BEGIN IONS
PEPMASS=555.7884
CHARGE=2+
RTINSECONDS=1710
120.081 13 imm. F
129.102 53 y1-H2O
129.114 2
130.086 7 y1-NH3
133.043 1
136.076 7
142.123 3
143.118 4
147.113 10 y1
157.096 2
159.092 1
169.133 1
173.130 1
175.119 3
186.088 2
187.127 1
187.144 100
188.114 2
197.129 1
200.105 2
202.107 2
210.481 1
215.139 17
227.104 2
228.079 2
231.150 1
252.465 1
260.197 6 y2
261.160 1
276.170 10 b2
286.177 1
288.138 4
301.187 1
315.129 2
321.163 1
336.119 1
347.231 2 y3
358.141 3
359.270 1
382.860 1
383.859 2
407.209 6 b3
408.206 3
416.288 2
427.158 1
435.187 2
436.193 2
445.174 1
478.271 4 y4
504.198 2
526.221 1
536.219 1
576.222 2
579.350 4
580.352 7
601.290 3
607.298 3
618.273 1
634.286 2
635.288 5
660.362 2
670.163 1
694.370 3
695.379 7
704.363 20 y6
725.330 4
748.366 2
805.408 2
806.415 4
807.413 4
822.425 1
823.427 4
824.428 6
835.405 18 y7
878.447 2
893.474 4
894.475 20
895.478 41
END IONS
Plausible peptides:
  FKMPEMSIK (almost certain)
PTMs: none
Formula: C50H83N11O13S2
Calculated monoisotopic mass: 1109.5613 Da
Precursor error: +0.8 ppm
Explained intensity: 31%
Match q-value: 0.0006
Protein match: Neuroblast differentiation-associated protein AHNAK (AHNAK, Q09666)
Species: Homo sapiens
Measured neutral mass: 1109.562 Da
Order not shown by the fragments: F1-K2, P4-E5
Apparently also in the isolation window: TIAQDYGVLK [z=2] - b2 = 215.139; b3 = 286.177; y4 = 416.288; y5 = 579.350; y8 = 893.474

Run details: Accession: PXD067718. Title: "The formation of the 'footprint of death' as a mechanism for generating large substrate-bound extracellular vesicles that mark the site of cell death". The origin of the sample is Homo sapiens. Sample conditions: strain: A431; treatment: BH3-mimetic cocktail (ABT-737 plus S63845); dose: 2.5 µM ABT-737, 0.5 µM S63845. The peptides come from proteins digested with trypsin. Spectra from Orbitrap Eclipse, fragmentation method HCD.